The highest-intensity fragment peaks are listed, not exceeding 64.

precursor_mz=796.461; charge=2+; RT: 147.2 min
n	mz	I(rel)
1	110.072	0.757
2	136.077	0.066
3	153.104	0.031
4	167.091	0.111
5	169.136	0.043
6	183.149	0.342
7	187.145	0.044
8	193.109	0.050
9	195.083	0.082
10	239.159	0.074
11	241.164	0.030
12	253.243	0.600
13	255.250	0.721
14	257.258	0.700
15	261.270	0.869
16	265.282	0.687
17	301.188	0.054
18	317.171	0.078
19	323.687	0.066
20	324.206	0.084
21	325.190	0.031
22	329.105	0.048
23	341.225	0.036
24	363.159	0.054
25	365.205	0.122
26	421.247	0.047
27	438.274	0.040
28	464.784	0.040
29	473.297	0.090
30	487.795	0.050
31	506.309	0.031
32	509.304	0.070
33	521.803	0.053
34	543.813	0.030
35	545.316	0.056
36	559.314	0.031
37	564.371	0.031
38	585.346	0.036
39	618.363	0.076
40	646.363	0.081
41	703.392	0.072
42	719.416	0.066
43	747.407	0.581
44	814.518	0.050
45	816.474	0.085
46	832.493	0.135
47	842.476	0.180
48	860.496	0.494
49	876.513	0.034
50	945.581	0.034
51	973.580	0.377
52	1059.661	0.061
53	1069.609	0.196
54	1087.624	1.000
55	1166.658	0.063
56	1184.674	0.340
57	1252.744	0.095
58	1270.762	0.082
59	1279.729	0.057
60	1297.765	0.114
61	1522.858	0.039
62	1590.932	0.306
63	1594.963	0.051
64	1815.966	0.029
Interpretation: [TMTpro]-FGHTLINPLLY
How sure: very high
Mods: a TMTpro tag on the N-terminus
Elemental formula: C71[13C]7H119N15[15N]2O18
Monoisotopic mass: 1590.9095 Da
Share of listed intensity explained: 40%
Protein: Peroxidasin (Pxdn, G3HBI1)
Residues: 1069-1079
Species: Cricetulus griseus
Precursor neutral mass: 1590.907 Da
Order taken from the database: F1-G2, L10-Y11
Annotation: 110.072 -> imm H; 136.077 -> imm Y; 325.190 -> INP internal; 438.274 -> LINP internal; 509.304 -> b2; 618.363 -> a3; 646.363 -> b3; 719.416 -> a4; 747.407 -> b4; 860.496 -> b5; 945.581 -> a6; 973.580 -> b6; 1069.609 -> b7-H2O; 1087.624 -> b7; 1166.658 -> b8-H2O; 1184.674 -> b8; 1297.765 -> b9

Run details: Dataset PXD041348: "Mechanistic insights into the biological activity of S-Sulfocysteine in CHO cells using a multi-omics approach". The material is from Cricetulus griseus. Sample details: run type: fraction series; strain: CHO-K1 GS; material: cells; extract: tryptic peptides, high pH reversed-phase fraction; fraction: fraction 4. The digestion used trypsin. Acquisition instrument: timsTOF Pro.